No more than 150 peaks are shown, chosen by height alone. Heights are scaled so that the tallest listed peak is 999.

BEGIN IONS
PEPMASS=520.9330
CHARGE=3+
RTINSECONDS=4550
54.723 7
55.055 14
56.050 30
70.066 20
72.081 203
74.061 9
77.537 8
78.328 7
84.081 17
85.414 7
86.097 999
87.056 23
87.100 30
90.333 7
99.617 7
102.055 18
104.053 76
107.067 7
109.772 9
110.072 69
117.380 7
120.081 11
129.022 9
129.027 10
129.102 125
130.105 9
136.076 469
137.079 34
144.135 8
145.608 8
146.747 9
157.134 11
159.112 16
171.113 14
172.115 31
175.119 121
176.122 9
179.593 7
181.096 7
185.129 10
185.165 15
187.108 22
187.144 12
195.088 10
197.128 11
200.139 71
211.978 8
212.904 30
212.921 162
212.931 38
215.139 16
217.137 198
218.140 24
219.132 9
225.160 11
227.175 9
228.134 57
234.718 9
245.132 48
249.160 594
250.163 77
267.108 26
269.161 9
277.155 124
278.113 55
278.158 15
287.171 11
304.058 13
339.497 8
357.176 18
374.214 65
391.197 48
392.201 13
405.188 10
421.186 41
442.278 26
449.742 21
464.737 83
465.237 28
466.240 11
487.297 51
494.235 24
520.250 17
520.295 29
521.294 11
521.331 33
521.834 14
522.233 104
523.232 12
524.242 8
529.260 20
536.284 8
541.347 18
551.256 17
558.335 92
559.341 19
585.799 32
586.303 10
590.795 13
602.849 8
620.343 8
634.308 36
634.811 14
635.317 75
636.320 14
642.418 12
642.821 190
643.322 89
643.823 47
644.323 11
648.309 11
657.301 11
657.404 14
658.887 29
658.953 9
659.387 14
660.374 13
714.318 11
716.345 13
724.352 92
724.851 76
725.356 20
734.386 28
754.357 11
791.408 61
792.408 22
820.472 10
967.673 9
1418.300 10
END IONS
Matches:
1. LYNLEHGVLTMDR [0.99]
Modified residues: none
Calculated monoisotopic mass: 1559.7766 Da
Backbone bonds with an ion: 10 of 12
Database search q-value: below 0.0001
Precursor neutral mass: 1559.777 Da
Order not shown by the fragments: L9-T10, M11-D12
Marked peaks:
imm. V: 72.08
imm. T: 74.06
imm. L/I: 86.10
imm. N: 87.06
imm. L/I iso1: 87.10
imm. E: 102.06
imm. M: 104.05
imm. H: 110.07
imm. Y: 136.08
imm. Y iso1: 137.08
y1: 175.12
y1 iso1: 176.12
internal LT-CO: 187.14
internal HG: 195.09
internal LT-H2O: 197.13
internal NL-CO: 200.14
internal LT: 215.14
internal NL: 228.13
a2: 249.16
a2 iso1: 250.16
internal EH: 267.11
b2: 277.16
internal YN: 278.11
b2 iso1: 278.16
internal NLE: 357.18
b3: 391.20
b3 iso1: 392.20
y3: 421.19
y8^2+: 464.74
y8^2+ iso1: 465.24
internal NLEH: 494.24
y9^2+: 529.26
y10^2+: 585.80
y10^2+ iso1: 586.30
y11-NH3^2+: 634.31
y11-NH3^2+ iso1: 634.81
y5: 635.32
y5 iso1: 636.32
y11^2+: 642.82
y11^2+ iso1: 643.32
y11^2+ iso2: 643.82
y11^2+ iso3: 644.32
y12^2+: 724.35
y12^2+ iso1: 724.85
y12^2+ iso2: 725.36
y6: 734.39
y7: 791.41
y7 iso1: 792.41

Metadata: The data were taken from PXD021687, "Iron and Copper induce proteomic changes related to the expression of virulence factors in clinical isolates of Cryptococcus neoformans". Material from Cryptococcus neoformans VNI was analysed. Experimental condition: strain: clinical isolate 2807 (VNI); material: cytoplasmic protein extract of yeast cells; medium: minimal medium. Proteins were proteolysed with trypsin. Instrument for these spectra: Q Exactive HF.